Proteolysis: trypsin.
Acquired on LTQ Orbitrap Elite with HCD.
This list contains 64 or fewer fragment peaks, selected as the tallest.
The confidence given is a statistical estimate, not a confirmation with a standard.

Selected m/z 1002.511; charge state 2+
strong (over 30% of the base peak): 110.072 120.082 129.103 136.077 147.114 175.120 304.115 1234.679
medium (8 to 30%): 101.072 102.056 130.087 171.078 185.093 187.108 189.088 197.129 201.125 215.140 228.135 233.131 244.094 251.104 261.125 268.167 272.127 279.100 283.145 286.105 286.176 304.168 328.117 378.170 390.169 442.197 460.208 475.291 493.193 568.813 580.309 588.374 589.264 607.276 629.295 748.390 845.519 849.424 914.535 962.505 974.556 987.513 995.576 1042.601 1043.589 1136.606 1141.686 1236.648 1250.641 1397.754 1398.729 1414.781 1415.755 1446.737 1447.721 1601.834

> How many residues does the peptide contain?
Length: 18 residues.

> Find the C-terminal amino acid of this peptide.
The residue is lysine (K).

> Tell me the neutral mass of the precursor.
The neutral mass is 2003.007 Da, from (m/z − 1.00728) × 2.

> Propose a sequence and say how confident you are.
STDVGFYPYEGSIINLTK (prob. 99%)

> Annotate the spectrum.
147.114 [y1], 475.291 [y4], 588.374 [y5], 845.519 [y8], 974.556 [y9], 1234.679 [y11], 1397.754 [y12], 1601.834 [y14], 189.088 [b2], 304.115 [b3], 460.208 [b5], 607.276 [b6], 129.103 [y1-H2O], 130.087 [y1-NH3], 171.078 [b2-H2O], 286.105 [b3-H2O], 442.197 [b5-H2O], 589.264 [b6-H2O], 197.129 [int(LT-H2O)], 201.125 [int(SI)], 215.140 [int(LT)], 228.135 [int(IN)], 233.131 [int(YP-CO)], 261.125 [int(YP)], 272.127 [int(DVG)], 304.168 [int(VGF)], 390.169 [int(PYE)], 102.056 [imm. E], 120.082 [imm. F], 136.077 [imm. Y]